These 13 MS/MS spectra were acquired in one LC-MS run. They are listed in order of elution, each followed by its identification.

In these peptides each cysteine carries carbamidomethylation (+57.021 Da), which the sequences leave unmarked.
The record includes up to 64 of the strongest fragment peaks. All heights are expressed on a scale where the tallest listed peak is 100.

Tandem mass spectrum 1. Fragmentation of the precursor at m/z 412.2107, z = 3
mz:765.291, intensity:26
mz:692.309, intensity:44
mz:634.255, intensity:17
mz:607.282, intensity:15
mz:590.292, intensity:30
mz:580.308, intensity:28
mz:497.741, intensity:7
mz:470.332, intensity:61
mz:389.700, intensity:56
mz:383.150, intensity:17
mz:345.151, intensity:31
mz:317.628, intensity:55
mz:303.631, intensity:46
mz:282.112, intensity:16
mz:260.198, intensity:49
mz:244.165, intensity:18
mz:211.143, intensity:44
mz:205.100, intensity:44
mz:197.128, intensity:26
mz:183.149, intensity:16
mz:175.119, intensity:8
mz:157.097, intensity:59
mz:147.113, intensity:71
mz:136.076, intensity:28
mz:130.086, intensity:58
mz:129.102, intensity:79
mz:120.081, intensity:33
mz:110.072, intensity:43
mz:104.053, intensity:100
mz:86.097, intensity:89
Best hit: AGHHCAMPLLK [99%]
Modified residues: only the fixed ones
Peak assignments:
m/z 86.097: imm L/I
m/z 104.053: imm M
m/z 110.072: imm H
m/z 129.102: y(1)-18
m/z 130.086: y(1)-17
m/z 147.113: y(1)
m/z 183.149: int PL-28
m/z 211.143: int PL
m/z 260.198: y(2)
m/z 282.112: b(5)^2+
m/z 317.628: b(6)^2+
m/z 383.150: b(7)^2+
m/z 470.332: y(4)
m/z 634.255: b(6)
m/z 765.291: b(7)

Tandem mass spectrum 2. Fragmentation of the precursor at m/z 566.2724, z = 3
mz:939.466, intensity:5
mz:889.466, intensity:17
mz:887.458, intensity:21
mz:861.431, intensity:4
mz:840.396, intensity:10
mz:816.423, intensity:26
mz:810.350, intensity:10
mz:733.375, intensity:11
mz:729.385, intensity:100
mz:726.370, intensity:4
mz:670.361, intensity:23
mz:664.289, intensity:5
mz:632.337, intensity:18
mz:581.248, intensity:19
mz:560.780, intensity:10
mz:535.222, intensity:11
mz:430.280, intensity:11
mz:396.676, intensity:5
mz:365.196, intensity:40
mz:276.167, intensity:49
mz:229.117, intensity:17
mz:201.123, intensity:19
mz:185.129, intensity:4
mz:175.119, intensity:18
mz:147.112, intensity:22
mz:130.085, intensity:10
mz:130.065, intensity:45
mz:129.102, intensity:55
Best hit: HAEGWTQASPSDAIAR [90%]
Modified residues: none
Peak assignments:
m/z 175.119: y(1)
m/z 185.129: int AI
m/z 365.196: y(7)^2+
m/z 396.676: b(7)-18^2+
m/z 430.280: y(4)
m/z 581.248: b(5)
m/z 632.337: y(6)
m/z 664.289: b(6)-18
m/z 729.385: y(7)
m/z 810.350: b(7)
m/z 816.423: y(8)
m/z 887.458: y(9)

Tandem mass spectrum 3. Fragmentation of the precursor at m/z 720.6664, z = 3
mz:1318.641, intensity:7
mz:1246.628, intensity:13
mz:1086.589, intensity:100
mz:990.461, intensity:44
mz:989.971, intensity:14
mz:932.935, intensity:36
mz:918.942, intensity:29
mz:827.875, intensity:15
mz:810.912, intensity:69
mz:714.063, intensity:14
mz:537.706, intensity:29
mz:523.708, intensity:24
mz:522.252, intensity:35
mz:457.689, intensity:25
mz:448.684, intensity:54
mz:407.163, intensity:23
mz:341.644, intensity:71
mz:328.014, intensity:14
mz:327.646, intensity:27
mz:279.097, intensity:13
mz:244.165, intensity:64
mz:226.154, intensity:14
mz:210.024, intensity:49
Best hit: GRGGGHCMTCPIVRDPINY [90%]
Modified residues: only the fixed ones
Peak assignments:
m/z 279.097: y(2)-17
m/z 341.644: b(7)^2+
m/z 407.163: b(8)^2+
m/z 448.684: b(9)-18^2+
m/z 457.689: b(9)^2+
m/z 522.252: b(6)
m/z 537.706: b(10)^2+
m/z 827.875: b(15)^2+
m/z 932.935: b(17)^2+
m/z 989.971: b(18)^2+
m/z 1086.589: y(9)
m/z 1246.628: y(10)

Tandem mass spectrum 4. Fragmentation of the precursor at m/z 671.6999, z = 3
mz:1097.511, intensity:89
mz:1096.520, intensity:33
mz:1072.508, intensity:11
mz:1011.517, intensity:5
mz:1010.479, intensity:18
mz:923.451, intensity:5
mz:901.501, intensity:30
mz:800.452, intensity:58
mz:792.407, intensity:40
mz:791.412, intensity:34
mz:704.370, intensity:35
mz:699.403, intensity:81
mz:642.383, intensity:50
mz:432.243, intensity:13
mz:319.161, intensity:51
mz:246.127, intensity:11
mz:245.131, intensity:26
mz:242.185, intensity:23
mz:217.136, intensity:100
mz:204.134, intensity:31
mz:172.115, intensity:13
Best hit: LKIGNGLEEGTTTGPLIDGK [90%]
Modified residues: none
Peak assignments:
m/z 204.134: y(2)
m/z 242.185: b(2)
m/z 319.161: y(3)
m/z 432.243: y(4)
m/z 642.383: y(6)
m/z 699.403: y(7)
m/z 792.407: y(16)-18^2+
m/z 800.452: y(8)
m/z 901.501: y(9)

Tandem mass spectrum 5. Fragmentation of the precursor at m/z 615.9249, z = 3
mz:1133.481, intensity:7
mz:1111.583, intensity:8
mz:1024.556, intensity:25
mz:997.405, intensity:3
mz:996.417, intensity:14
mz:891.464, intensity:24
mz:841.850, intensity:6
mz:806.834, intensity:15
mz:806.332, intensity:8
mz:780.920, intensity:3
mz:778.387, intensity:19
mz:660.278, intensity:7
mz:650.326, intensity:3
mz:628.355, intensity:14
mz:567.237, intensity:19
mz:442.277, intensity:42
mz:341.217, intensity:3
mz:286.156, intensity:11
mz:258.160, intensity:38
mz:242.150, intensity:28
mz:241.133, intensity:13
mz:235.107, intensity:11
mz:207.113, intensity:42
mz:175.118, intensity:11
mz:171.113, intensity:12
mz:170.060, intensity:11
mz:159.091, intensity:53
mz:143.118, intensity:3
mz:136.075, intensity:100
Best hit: YAYEWHDDSGNWFR [90%]
Modified residues: none
Peak assignments:
m/z 136.075: imm Y
m/z 159.091: imm W
m/z 175.118: y(1)
m/z 207.113: a(2)
m/z 235.107: b(2)
m/z 567.237: y(9)^2+
m/z 660.278: y(10)^2+
m/z 806.332: y(12)^2+
m/z 841.850: y(13)^2+
m/z 996.417: y(8)
m/z 1133.481: y(9)
Likely also present: GLAVIQAFQER [z=2] - b(2) 171.113, b(3) 242.150, b(4) 341.217, y(5) 650.326, y(7) 891.464

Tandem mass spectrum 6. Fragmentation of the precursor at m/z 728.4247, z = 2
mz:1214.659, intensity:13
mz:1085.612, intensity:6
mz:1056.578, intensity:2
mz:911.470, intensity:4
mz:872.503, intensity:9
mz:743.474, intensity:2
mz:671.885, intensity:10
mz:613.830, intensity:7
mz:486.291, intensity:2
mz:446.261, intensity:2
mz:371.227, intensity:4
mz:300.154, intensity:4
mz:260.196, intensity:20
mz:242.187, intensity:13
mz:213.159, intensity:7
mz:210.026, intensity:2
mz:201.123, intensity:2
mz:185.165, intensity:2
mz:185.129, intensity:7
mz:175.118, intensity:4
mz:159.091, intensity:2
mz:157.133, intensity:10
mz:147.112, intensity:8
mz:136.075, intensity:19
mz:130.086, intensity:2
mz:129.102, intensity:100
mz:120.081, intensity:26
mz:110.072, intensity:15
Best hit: LKENVEALIADLK [99%]
Modified residues: none
Peak assignments:
m/z 129.102: y(1)-18
m/z 130.086: y(1)-17
m/z 147.112: y(1)
m/z 242.187: b(2)
m/z 260.196: y(2)
m/z 300.154: int VEA
m/z 371.227: b(3)
m/z 446.261: y(4)
m/z 486.291: y(9)^2+
m/z 671.885: y(12)^2+
m/z 743.474: y(7)
m/z 872.503: y(8)
m/z 1085.612: y(10)
m/z 1214.659: y(11)

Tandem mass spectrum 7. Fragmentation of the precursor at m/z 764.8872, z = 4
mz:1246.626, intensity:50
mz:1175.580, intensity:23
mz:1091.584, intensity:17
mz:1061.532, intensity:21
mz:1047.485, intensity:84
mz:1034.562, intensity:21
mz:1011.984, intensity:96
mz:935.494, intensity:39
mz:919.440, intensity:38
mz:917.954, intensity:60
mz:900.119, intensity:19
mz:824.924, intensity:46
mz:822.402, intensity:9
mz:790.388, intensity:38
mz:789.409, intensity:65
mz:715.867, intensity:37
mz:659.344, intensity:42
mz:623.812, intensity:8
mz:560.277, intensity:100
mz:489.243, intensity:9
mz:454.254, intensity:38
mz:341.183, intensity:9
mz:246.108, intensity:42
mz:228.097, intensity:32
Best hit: SGTLPTHQIVGMGEAFAIAKQEMVAENAR [99%]
Modified residues: none
Peak assignments:
m/z 228.097: b(3)-18
m/z 246.108: b(3)
m/z 341.183: b(4)-18
m/z 489.243: y(4)
m/z 560.277: y(5)
m/z 623.812: y(11)^2+
m/z 659.344: y(6)
m/z 715.867: y(13)^2+
m/z 789.409: y(14)^2+
m/z 790.388: y(7)
m/z 822.402: b(8)
m/z 824.924: y(15)^2+
m/z 900.119: y(25)^3+
m/z 917.954: y(17)^2+
m/z 919.440: y(8)
m/z 935.494: b(9)
m/z 1011.984: y(19)^2+
m/z 1034.562: b(10)
m/z 1047.485: y(9)
m/z 1061.532: y(20)^2+
m/z 1091.584: b(11)
m/z 1175.580: y(10)
m/z 1246.626: y(11)

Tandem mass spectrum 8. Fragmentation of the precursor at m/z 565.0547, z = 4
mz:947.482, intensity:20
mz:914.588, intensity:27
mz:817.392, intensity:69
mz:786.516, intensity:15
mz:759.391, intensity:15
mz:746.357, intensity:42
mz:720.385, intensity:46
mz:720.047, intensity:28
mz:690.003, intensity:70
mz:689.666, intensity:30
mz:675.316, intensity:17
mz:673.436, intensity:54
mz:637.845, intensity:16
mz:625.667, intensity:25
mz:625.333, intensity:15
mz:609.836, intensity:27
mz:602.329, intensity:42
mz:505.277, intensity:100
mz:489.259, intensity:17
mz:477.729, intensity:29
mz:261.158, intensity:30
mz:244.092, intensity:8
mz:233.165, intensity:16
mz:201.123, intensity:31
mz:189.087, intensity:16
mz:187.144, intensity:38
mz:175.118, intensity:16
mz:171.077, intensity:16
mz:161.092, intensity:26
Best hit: LGTVAQAVDQACEGAISAVLKR [90%]
Modified residues: only the fixed ones
Peak assignments:
m/z 175.118: y(1)
m/z 602.329: y(11)^2+
m/z 637.845: y(12)^2+
m/z 673.436: y(6)
m/z 759.391: y(14)^2+
m/z 786.516: y(7)
m/z 914.588: y(9)

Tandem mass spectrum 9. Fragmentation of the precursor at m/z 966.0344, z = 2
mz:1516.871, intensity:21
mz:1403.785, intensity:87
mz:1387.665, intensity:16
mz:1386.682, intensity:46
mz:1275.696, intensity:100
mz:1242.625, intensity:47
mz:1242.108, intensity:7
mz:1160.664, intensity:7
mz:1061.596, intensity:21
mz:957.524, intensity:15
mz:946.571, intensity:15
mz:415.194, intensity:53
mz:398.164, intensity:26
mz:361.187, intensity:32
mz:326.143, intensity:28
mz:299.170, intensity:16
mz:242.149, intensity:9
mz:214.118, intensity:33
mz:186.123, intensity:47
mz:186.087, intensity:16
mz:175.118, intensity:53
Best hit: NASAALKDVDVVIFVVDR [90%]
Modified residues: none
Peak assignments:
m/z 175.118: y(1)
m/z 186.087: b(2)
m/z 326.143: b(4)-18
m/z 398.164: b(5)-17
m/z 415.194: b(5)
m/z 946.571: y(8)
m/z 957.524: p-17^2+
m/z 1061.596: y(9)
m/z 1160.664: y(10)
m/z 1275.696: y(11)
m/z 1403.785: y(12)
m/z 1516.871: y(13)

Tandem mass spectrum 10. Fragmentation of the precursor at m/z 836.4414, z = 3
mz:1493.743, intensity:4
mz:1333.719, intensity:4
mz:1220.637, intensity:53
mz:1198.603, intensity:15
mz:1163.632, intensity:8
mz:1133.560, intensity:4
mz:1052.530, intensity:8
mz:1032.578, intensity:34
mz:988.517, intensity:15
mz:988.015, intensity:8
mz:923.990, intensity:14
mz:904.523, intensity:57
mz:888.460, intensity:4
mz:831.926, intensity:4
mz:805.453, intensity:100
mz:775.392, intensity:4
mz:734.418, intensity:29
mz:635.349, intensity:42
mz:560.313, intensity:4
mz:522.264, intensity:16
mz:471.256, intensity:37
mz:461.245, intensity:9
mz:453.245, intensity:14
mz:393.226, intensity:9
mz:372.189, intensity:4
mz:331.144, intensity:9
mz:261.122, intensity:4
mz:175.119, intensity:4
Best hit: ENKVPYLGICLGMQVAVIEFAR [99%]
Modified residues: only the fixed ones
Peak assignments:
m/z 175.119: y(1)
m/z 261.122: int PY
m/z 331.144: int GIC
m/z 372.189: b(3)
m/z 393.226: y(3)
m/z 453.245: b(4)-18
m/z 471.256: b(4)
m/z 522.264: y(4)
m/z 635.349: y(5)
m/z 734.418: y(6)
m/z 805.453: y(7)
m/z 904.523: y(8)
m/z 1032.578: y(9)
m/z 1163.632: y(10)
m/z 1220.637: y(11)
m/z 1333.719: y(12)
m/z 1493.743: y(13)

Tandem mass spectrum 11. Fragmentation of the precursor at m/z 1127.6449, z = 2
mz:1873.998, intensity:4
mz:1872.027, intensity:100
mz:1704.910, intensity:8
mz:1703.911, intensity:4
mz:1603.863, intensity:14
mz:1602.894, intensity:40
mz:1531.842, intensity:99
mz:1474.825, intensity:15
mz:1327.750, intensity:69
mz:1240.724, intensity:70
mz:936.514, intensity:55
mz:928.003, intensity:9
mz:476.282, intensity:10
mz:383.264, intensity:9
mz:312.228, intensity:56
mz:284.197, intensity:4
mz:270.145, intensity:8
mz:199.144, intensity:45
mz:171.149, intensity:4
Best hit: VVLAPATAGFSPDVQVLLSITR [90%]
Modified residues: none
Peak assignments:
m/z 171.149: a(2)
m/z 199.144: b(2)
m/z 270.145: int PAT
m/z 284.197: int VLA
m/z 312.228: b(3)
m/z 383.264: b(4)
m/z 476.282: y(4)
m/z 928.003: y(18)-17^2+
m/z 936.514: y(18)^2+
m/z 1240.724: y(11)
m/z 1327.750: y(12)
m/z 1474.825: y(13)
m/z 1531.842: y(14)
m/z 1602.894: y(15)
m/z 1703.911: y(16)
m/z 1704.910: y(16) isotope
m/z 1872.027: y(18)

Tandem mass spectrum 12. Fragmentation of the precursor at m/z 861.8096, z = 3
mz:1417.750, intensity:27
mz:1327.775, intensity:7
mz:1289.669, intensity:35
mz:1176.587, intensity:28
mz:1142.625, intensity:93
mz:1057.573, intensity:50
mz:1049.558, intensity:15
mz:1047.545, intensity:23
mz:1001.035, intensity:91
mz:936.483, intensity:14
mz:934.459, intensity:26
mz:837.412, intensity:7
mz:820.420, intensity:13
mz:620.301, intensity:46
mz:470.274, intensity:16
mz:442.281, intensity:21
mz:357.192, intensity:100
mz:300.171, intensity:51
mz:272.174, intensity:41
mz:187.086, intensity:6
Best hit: LWGLLGIQDAVKLELNSLGTSEAR [90%]
Modified residues: none
Peak assignments:
m/z 272.174: a(2)
m/z 300.171: b(2)
m/z 357.192: b(3)
m/z 442.281: a(4)
m/z 470.274: b(4)
m/z 620.301: y(6)
m/z 820.420: y(8)
m/z 934.459: y(9)
m/z 1001.035: y(19)^2+
m/z 1047.545: y(10)
m/z 1057.573: y(20)^2+
m/z 1142.625: y(22)^2+
m/z 1176.587: y(11)
m/z 1289.669: y(12)
m/z 1417.750: y(13)

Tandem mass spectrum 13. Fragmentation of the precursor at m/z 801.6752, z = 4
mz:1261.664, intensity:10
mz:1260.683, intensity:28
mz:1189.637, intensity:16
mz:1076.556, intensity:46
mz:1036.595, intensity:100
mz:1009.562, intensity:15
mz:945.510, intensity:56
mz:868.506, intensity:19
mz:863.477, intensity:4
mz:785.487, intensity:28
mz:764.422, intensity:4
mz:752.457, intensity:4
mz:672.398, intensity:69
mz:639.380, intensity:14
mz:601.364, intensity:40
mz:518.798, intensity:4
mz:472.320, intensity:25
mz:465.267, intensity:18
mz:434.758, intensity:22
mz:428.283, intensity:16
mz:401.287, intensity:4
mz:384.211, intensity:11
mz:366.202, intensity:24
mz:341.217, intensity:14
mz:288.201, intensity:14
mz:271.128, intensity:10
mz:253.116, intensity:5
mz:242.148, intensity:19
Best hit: AGIVQGLLQEFSLSSQEGVALMCLAEALLR [99%]
Modified residues: only the fixed ones
Peak assignments:
m/z 242.148: b(3)
m/z 288.201: y(2)
m/z 341.217: b(4)
m/z 401.287: y(3)
m/z 472.320: y(4)
m/z 601.364: y(5)
m/z 639.380: b(7)
m/z 672.398: y(6)
m/z 752.457: b(8)
m/z 785.487: y(7)
m/z 945.510: y(8)
m/z 1009.562: b(10)
m/z 1076.556: y(9)
m/z 1189.637: y(10)
m/z 1260.683: y(11)

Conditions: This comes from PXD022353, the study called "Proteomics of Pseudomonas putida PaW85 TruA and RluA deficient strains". The analysed material came from Pseudomonas putida KT2440. Conditions of this sample: strain: PaW85 (KT2440 isogenic); material: whole cells; genotype: truA deletion; medium: M9 glucose + casamino acids; time: mid-log phase. Digest: trypsin. MS instrument: LTQ Orbitrap XL.